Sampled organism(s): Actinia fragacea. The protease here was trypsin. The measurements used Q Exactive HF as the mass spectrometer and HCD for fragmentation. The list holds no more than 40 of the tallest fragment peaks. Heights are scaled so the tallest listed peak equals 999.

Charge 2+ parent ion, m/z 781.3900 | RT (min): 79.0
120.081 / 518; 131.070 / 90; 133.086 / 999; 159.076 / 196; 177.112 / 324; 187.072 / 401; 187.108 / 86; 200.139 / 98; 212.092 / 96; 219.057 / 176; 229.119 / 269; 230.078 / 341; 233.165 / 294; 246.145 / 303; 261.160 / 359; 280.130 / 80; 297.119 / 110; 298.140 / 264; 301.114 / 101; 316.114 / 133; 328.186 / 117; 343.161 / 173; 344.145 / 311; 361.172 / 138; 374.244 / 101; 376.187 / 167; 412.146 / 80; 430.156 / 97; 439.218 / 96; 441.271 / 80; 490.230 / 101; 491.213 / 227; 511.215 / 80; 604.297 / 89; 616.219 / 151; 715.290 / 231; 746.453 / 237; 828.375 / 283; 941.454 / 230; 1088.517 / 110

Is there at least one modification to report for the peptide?
Negative.

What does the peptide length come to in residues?
It has 14 residues.

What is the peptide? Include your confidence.
#1 DAEGQDVLLFIDNI (confident)

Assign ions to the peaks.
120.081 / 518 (imm. F); 131.070 / 90 (unassigned); 133.086 / 999 (unassigned); 159.076 / 196 (a2); 177.112 / 324 (unassigned); 187.072 / 401 (b2); 187.108 / 86 (unassigned); 200.139 / 98 (unassigned); 212.092 / 96 (unassigned); 219.057 / 176 (unassigned); 229.119 / 269 (y2-17); 230.078 / 341 (internal DN); 233.165 / 294 (internal LF-28); 246.145 / 303 (y2); 261.160 / 359 (internal LF); 280.130 / 80 (unassigned); 297.119 / 110 (unassigned); 298.140 / 264 (unassigned); 301.114 / 101 (internal GQD); 316.114 / 133 (b3); 328.186 / 117 (internal DVL); 343.161 / 173 (y3-18); 344.145 / 311 (y3-17); 361.172 / 138 (y3); 374.244 / 101 (internal LLF); 376.187 / 167 (internal FID); 412.146 / 80 (unassigned); 430.156 / 97 (internal EGQD); 439.218 / 96 (unassigned); 441.271 / 80 (internal DVLL); 490.230 / 101 (internal FIDN); 491.213 / 227 (unassigned); 511.215 / 80 (unassigned); 604.297 / 89 (y5-17); 616.219 / 151 (b6); 715.290 / 231 (b7); 746.453 / 237 (unassigned); 828.375 / 283 (b8); 941.454 / 230 (b9); 1088.517 / 110 (b10)

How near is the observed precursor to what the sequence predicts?
The calculated m/z equals 781.3909; accordingly, the error equals -1.1 ppm.